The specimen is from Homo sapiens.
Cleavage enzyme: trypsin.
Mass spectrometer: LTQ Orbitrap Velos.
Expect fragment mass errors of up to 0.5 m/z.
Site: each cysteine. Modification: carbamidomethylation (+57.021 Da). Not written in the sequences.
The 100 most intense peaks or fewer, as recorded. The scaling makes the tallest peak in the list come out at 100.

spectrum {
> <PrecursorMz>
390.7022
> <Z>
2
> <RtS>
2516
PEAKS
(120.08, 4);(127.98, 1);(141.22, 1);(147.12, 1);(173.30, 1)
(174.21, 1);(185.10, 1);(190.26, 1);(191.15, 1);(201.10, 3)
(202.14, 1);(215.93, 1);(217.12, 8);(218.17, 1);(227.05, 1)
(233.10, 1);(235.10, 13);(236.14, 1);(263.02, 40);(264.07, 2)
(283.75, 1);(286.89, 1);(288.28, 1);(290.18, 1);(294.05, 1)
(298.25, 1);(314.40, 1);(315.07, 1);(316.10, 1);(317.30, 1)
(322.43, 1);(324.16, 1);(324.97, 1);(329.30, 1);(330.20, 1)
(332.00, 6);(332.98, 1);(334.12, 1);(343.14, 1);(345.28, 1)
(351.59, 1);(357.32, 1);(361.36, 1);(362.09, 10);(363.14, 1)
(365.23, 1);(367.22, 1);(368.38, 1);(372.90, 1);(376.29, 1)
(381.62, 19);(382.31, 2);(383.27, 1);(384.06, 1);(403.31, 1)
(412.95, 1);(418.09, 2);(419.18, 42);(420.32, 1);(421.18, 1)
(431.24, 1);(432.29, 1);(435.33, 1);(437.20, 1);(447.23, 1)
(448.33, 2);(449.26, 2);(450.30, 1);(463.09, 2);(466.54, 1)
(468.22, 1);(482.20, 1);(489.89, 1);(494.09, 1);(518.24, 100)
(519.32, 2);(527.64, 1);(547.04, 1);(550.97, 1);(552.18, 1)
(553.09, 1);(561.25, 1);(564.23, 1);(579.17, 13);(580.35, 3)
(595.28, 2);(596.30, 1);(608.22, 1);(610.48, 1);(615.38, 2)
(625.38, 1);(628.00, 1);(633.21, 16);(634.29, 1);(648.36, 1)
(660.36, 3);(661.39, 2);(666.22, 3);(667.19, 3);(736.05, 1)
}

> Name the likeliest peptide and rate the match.
#1 FDVGTNK [0.90]

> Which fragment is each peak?
419.18: y4; 518.24: y5 +V; 633.21: y6 +D; 263.02: b2 +FD; 201.10: y4-18^2+; 615.38: y6-18; 235.10: a2; 362.09: y3 or b3; 381.62: precursor-18^2+; 420.32: y4 iso1; 519.32: y5 iso1

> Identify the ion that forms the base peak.
m/z 518.24, ion y5, the last 5 residues (VGTNK), charge 1+.

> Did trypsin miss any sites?
Count: 0.